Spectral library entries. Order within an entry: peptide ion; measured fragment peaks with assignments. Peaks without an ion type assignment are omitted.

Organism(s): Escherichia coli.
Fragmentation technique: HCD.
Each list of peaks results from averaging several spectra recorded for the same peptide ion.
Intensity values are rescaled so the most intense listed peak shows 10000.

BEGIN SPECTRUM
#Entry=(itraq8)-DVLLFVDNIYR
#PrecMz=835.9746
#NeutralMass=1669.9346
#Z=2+
| Peak m/z | I | annotation |
| ----- | ----- | ----- |
| 136.077 | 1830 | imm Y |
| 158.094 | 795 | y(1)-NH3 |
| 175.120 | 3870 | y(1) |
| 305.212 | 659 | tag ion |
| 321.158 | 1246 | y(2)-NH3 |
| 338.185 | 963 | y(2) |
| 420.240 | 10000 | b(1) |
| 491.315 | 865 | a(2) |
| 519.310 | 2966 | b(2) |
| 548.289 | 602 | y(4)-NH3 |
| 565.315 | 5835 | y(4) |
| 632.396 | 2734 | b(3) |
| 680.343 | 610 | y(5) |
| 745.480 | 1913 | b(4) |
| 779.413 | 726 | y(6) |
| 892.551 | 937 | b(5) |
| 926.481 | 1759 | y(7) |
| 1039.568 | 1823 | y(8) |
| 1106.649 | 740 | b(7) |
| 1152.651 | 1838 | y(9) |
| 1251.722 | 2629 | y(10) |
END SPECTRUM
Chance of being right: 99%

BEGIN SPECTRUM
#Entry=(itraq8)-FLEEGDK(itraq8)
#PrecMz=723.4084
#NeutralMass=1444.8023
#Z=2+
| Peak m/z | I | annotation |
| ----- | ----- | ----- |
| 305.212 | 4362 | tag ion |
| 424.286 | 3018 | a(1) |
| 451.320 | 6573 | y(1) |
| 452.279 | 10000 | b(1) |
| 537.372 | 1133 | a(2) |
| 565.367 | 3239 | b(2) |
| 623.368 | 2213 | y(3) |
| 694.410 | 2963 | b(3) |
| 752.410 | 1451 | y(4) |
| 823.452 | 1901 | b(4) |
| 881.455 | 1780 | y(5) |
| 994.537 | 2751 | y(6) |
END SPECTRUM
Chance of being right: 99%

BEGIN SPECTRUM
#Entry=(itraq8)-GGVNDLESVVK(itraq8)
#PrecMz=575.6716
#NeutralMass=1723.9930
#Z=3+
| Peak m/z | I | annotation |
| ----- | ----- | ----- |
| 102.056 | 1954 | imm E |
| 159.115 | 1361 | internal SV-CO |
| 187.109 | 732 | internal SV |
| 230.079 | 1415 | internal ND |
| 305.212 | 1599 | tag ion |
| 362.234 | 1420 | b(1) |
| 419.256 | 2490 | b(2) |
| 451.319 | 7295 | y(1) |
| 490.331 | 811 | a(3) |
| 518.326 | 2786 | b(3) |
| 550.389 | 6689 | y(2) |
| 632.373 | 1600 | b(4) |
| 736.491 | 1436 | y(4) |
| 747.397 | 10000 | b(5) |
| 860.483 | 1660 | b(6) |
| 989.528 | 779 | b(7) |
| 1058.549 | 2241 | b(8)-H2O |
END SPECTRUM
Chance of being right: 99%